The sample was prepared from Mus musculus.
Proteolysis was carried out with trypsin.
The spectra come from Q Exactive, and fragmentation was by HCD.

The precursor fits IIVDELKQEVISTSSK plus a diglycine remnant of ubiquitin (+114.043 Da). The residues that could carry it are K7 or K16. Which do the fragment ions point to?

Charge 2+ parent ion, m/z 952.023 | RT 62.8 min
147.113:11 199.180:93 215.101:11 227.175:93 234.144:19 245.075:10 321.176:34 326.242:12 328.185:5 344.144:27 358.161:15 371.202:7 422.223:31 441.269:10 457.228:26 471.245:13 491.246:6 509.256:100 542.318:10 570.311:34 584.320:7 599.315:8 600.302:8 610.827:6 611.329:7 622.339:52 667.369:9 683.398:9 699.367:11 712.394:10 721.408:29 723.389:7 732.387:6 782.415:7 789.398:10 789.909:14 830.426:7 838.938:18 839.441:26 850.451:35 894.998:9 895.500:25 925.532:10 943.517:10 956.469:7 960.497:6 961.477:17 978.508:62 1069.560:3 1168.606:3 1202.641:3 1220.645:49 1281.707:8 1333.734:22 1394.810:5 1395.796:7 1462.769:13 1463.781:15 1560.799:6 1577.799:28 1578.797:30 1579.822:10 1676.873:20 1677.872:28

The modified site is K7, giving IIVDELK[GG]QEVISTSSK. The assignment to K7 agrees with y5 at 509.256, y6 at 622.339 and y9 at 978.508, while the assignment to K16 does not.

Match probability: 99%
Ion assignments: 147.11 -> y1 | 199.18 -> a2 | 215.10 -> internal VD | 227.18 -> b2 | 234.14 -> y2 | 245.08 -> internal DE | 321.18 -> y3 | 326.24 -> b3 | 328.19 -> internal IVD | 344.14 -> internal VDE | 358.16 -> internal DEL | 371.20 -> internal K[GG]Q | 422.22 -> y4 | 441.27 -> b4 | 457.23 -> internal IVDE | 491.25 -> y5-H2O | 509.26 -> y5 | 542.32 -> a5 | 570.31 -> b5 | 599.32 -> internal K[GG]QEV | 610.83 -> y10++ | 611.33 -> y10++ isotope | 622.34 -> y6 | 667.37 -> y11++ | 683.40 -> b6 | 721.41 -> y7 | 789.40 -> y13++ | 830.43 -> y14-NH3++ | 838.94 -> y14++ | 839.44 -> y14++ isotope | 850.45 -> y8 | 925.53 -> b7 | 943.52 -> parent-NH3++ | 960.50 -> y9-H2O | 961.48 -> y9-NH3 | 978.51 -> y9 | 1202.64 -> y10-H2O | 1220.65 -> y10 | 1281.71 -> b10 | 1333.73 -> y11 | 1462.77 -> y12 | 1463.78 -> y12 isotope | 1577.80 -> y13 | 1578.80 -> y13 isotope | 1676.87 -> y14 | 1677.87 -> y14 isotope